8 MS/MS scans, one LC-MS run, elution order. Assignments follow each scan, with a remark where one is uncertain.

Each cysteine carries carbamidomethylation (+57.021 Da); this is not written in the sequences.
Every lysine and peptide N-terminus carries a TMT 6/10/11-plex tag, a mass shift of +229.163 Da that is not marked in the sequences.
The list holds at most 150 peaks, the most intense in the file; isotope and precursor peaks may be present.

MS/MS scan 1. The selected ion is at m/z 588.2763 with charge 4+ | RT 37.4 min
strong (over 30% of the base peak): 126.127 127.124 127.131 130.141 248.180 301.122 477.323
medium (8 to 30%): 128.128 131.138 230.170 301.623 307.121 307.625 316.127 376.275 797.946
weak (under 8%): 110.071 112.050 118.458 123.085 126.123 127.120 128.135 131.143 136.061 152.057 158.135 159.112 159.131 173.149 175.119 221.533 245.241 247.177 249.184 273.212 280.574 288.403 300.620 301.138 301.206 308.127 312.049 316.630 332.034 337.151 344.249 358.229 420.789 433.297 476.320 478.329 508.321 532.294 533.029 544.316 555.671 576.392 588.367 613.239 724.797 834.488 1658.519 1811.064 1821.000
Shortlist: no peptide assigned
Measured neutral mass: 2349.076 Da

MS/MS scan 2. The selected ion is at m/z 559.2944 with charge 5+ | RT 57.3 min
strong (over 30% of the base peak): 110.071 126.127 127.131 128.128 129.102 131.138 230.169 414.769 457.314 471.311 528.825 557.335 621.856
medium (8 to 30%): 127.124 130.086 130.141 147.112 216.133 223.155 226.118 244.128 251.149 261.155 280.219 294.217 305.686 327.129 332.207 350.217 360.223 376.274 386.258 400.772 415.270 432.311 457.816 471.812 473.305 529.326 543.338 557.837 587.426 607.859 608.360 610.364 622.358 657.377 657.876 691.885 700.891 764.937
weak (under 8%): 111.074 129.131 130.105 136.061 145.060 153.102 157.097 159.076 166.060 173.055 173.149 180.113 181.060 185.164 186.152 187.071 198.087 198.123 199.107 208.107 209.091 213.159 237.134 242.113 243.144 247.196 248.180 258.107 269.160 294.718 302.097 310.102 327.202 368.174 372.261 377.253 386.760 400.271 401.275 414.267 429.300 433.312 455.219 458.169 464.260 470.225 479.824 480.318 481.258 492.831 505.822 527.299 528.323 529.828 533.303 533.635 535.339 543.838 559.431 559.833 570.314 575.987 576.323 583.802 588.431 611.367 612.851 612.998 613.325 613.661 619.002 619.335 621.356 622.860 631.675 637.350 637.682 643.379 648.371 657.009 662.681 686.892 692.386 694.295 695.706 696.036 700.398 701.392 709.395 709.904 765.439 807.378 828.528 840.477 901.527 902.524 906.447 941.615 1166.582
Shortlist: no reliable match
Measured neutral mass: 2791.436 Da

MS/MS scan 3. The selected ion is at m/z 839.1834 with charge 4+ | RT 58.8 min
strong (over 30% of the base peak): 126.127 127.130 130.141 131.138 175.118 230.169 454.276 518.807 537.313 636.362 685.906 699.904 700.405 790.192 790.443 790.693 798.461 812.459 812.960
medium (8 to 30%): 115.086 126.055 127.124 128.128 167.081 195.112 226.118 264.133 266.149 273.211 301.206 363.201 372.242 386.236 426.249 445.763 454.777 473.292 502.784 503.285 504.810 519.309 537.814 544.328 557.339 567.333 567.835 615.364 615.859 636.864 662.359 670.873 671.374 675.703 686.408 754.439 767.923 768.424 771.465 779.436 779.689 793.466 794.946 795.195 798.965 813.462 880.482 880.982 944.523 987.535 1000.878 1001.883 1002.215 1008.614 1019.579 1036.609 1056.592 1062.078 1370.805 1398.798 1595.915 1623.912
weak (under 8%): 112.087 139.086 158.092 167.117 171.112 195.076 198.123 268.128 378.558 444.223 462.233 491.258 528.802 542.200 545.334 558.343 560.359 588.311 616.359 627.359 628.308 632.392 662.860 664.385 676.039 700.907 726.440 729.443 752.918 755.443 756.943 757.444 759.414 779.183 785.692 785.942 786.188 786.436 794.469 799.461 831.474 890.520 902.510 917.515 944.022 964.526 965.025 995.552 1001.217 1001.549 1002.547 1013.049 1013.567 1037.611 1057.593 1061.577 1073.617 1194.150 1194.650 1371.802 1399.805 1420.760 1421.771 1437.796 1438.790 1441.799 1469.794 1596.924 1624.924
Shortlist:
#1 AATAARPPAPPPAPQPPS(+79.97)PTPS(+79.97)PPRPTLAR (high)
Measured neutral mass: 3352.704 Da
Matched peaks: 112.09 imm. R-NH3, 126.13 reporter, 127.12 reporter, 127.13 reporter, 128.13 reporter, 130.14 reporter, 131.14 reporter, 158.09 y1-NH3, 167.12 int PP-CO, 175.12 y1, 195.11 int PP, 198.12 int PQ-CO, 226.12 int PQ, 230.17 intact tag, 266.15 int PPA, 273.21 a1, 301.21 b1, 363.20 int PPAP, 372.24 b2, 386.24 b6^2, 426.25 b7-NH3^2, 445.76 y8-NH3^2, 454.28 y8^2, 454.78 y8^2+i, 473.29 b3, 491.26 int PPAPQ, 518.81 b9^2, 519.31 b9^2+i, 537.31 y10-H3PO4^2, 537.81 y10-H3PO4^2+i, 544.33 b4, 545.33 b4+i, 557.34 y5, 558.34 y5+i, 567.33 b10^2, 567.84 b10^2+i, 588.31 int PPPAPQ, 615.36 b5, 615.86 b11^2, 616.36 b11^2+i, 628.31 y11-NH3^2, 636.36 y12-H3PO4^2, 636.86 y12-H3PO4^2+i, 664.39 b12^2, 699.90 b13^2, 700.41 b13^2+i, 700.91 b13^2+2i, 754.44 b6-NH3, 755.44 b6-NH3+i, 771.47 b6, 793.47 y7-NH3, 794.47 y7-NH3+i, 812.46 b15^2, 812.96 b15^2+i, 813.46 b15^2+2i, 890.52 y8-NH3, 944.02 b18-H3PO4^2, 944.52 b18-H3PO4^2+i, 1008.61 a9, 1019.58 b9-NH3, 1036.61 b9, 1037.61 b9+i, 1073.62 y10-H3PO4, 1370.81 a13, 1371.80 a13+i, 1398.80 b13, 1399.81 b13+i, 1595.92 a15, 1596.92 a15+i, 1623.91 b15, 1624.92 b15+i

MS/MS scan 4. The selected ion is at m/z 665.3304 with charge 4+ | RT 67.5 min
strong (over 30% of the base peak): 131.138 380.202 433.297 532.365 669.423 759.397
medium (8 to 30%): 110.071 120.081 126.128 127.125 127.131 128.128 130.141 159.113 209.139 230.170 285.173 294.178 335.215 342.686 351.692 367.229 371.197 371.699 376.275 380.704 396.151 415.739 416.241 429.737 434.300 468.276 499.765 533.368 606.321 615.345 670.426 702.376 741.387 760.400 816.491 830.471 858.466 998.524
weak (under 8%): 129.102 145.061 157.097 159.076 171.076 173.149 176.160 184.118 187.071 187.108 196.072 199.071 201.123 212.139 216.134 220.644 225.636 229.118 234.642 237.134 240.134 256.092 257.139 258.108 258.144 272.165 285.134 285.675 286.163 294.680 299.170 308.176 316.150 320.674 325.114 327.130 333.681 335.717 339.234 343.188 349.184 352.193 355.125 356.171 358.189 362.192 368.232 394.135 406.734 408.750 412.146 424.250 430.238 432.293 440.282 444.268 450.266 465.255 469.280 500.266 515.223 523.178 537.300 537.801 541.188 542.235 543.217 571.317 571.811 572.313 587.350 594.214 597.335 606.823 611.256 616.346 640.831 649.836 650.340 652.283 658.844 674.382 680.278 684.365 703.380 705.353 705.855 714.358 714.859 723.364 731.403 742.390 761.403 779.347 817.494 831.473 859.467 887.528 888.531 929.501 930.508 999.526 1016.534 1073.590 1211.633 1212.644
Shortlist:
#1 HTFSGVASVESSS(+79.97)GEAFHVGK (moderate)
#2 HTFSGVASVES(+79.97)SSGEAFHVGK (very low)
#3 HTFSGVASVESS(+79.97)SGEAFHVGK (very low)
The doubt is over which residue is modified.
Measured neutral mass: 2657.292 Da
Matched peaks for the leading candidate: 110.07 imm. H, 120.08 imm. F, 126.13 reporter, 127.13 reporter, 127.13 reporter, 128.13 reporter, 129.10 int GV-CO, 130.14 reporter, 131.14 reporter, 145.06 int SG, 157.10 int GV, 159.08 int AS, 159.11 int SV-CO, 184.12 b1^2, 187.07 int GE, 187.11 int SV, 201.12 int VE-CO, 209.14 int HV-CO, 225.64 b2-H2O^2, 229.12 int VE, 230.17 intact tag, 234.64 b2^2, 237.13 int HV, 240.13 int VAS-H2O, 257.14 int FH-CO, 258.11 int GEA, 258.14 int VAS, 285.13 int FH, 299.17 b3-H2O^2, 308.18 b3^2, 316.15 int SVE, 335.22 y4^2, 335.72 y4^2+i, 339.23 a1, 342.69 b4-H2O^2, 343.19 b4-H2O^2+i, 351.69 b4^2, 352.19 b4^2+i, 356.17 int AFH, 367.23 b1, 368.23 b1+i, 371.20 b5-H2O^2, 371.70 b5-H2O^2+i, 376.28 y1, 380.20 b5^2, 380.70 b5^2+i, 408.75 y5^2, 429.74 b6^2, 430.24 b6^2+i, 433.30 y2, 434.30 y2+i, 440.28 a2, 444.27 y6^2, 450.27 b2-H2O, 465.26 b7^2, 468.28 b2, 469.28 b2+i, 499.77 b8-H2O^2, 500.27 b8-H2O^2+i, 532.37 y3, 533.37 y3+i, 537.30 y8^2, 537.80 y8^2+i, 571.81 y9-H3PO4^2, 572.31 y9-H3PO4^2+i, 587.35 a3, 597.34 b3-H2O, 615.35 b3, 616.35 b3+i, 640.83 precursor-H3PO4^4, 658.84 y11-H3PO4^2, 669.42 y4, 670.43 y4+i, 674.38 a4, 684.37 b4-H2O, 702.38 b4, 703.38 b4+i, 723.36 y12-H3PO4^2, 731.40 a5, 741.39 b5-H2O, 742.39 b5-H2O+i, 759.40 b5, 760.40 b5+i, 761.40 b5+2i, 816.49 y5, 817.49 y5+i, 830.47 a6, 831.47 a6+i, 858.47 b6, 859.47 b6+i, 887.53 y6, 888.53 y6+i, 929.50 b7, 930.51 b7+i, 998.52 b8-H2O, 999.53 b8-H2O+i, 1016.53 b8, 1073.59 y8

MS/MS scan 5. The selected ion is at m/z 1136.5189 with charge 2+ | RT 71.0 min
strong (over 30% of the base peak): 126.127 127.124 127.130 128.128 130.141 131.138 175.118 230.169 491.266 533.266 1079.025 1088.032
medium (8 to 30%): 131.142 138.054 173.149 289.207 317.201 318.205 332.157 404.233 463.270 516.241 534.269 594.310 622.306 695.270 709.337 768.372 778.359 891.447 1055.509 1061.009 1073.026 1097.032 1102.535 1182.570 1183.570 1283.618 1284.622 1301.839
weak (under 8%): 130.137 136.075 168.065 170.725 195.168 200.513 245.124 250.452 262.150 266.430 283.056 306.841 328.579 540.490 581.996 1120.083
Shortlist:
#1 SSSMSS(+79.97)LTGAYTSGIPSSSR (high)
Measured neutral mass: 2271.023 Da
Matched peaks: 126.13 reporter, 127.12 reporter, 127.13 reporter, 128.13 reporter, 130.14 reporter, 130.14 reporter, 131.14 reporter, 131.14 reporter, 136.08 imm. Y, 175.12 y1, 230.17 intact tag, 245.12 y2-NH3, 262.15 y2, 289.21 a1, 317.20 b1, 318.21 b1+i, 332.16 y3-NH3, 404.23 b2, 463.27 a3, 491.27 b3, 516.24 y5-NH3, 533.27 y5, 534.27 y5+i, 594.31 a4, 622.31 b4, 709.34 b5, 778.36 b6-H3PO4, 891.45 y9, 1182.57 y12, 1183.57 y12+i, 1283.62 y13, 1284.62 y13+i

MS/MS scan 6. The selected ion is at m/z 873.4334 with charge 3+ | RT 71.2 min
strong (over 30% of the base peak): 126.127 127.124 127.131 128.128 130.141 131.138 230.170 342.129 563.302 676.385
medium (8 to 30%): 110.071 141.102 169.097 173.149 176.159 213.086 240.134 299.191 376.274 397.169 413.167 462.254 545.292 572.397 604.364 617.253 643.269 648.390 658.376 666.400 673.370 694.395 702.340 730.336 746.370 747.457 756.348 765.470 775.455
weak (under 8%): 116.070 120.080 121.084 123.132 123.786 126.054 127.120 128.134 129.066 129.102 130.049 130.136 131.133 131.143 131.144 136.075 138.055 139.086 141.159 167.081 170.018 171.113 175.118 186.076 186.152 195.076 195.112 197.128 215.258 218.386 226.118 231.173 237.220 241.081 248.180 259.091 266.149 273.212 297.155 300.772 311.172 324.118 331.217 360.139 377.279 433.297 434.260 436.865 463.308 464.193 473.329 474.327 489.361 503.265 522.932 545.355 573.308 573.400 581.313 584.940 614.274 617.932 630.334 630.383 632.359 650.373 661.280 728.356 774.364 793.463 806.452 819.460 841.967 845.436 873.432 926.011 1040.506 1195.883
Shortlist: unidentified
Measured neutral mass: 2617.278 Da

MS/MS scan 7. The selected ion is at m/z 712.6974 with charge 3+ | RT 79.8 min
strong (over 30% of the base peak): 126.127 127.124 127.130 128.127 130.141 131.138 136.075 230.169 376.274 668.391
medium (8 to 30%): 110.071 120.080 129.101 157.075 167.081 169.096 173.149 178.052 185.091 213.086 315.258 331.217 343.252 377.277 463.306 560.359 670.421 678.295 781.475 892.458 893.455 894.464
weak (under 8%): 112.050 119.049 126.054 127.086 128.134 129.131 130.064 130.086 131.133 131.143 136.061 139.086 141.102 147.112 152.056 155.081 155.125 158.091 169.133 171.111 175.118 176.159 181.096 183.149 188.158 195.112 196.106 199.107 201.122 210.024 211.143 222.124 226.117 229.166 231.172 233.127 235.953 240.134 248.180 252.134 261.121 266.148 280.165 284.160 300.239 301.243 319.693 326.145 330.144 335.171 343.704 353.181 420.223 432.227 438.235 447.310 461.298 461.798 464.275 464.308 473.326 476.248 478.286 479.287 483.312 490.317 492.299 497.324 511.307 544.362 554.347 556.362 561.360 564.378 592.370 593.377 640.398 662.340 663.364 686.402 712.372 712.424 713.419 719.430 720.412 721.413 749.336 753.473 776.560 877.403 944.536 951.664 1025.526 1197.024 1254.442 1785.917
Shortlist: no reliable match
Measured neutral mass: 2135.070 Da

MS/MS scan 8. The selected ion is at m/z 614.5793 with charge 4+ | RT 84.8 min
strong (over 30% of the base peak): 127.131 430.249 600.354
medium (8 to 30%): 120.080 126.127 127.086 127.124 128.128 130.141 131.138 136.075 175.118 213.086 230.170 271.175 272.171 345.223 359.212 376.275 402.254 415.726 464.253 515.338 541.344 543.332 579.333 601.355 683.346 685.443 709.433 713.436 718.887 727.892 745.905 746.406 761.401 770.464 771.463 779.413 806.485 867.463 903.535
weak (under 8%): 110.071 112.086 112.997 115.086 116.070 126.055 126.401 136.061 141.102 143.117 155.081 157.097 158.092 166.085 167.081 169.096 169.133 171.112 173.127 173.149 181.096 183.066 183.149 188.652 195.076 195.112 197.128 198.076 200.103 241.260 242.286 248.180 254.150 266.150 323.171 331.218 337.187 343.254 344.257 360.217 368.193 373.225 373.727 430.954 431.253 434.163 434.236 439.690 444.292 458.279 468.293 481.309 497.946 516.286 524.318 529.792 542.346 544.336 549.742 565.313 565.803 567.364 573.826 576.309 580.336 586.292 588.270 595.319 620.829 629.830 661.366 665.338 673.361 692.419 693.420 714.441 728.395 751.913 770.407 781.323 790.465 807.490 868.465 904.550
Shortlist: no reliable match
Measured neutral mass: 2454.288 Da

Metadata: Origin (species): Homo sapiens. Peptides were produced with trypsin as the protease. MS used: Q Exactive.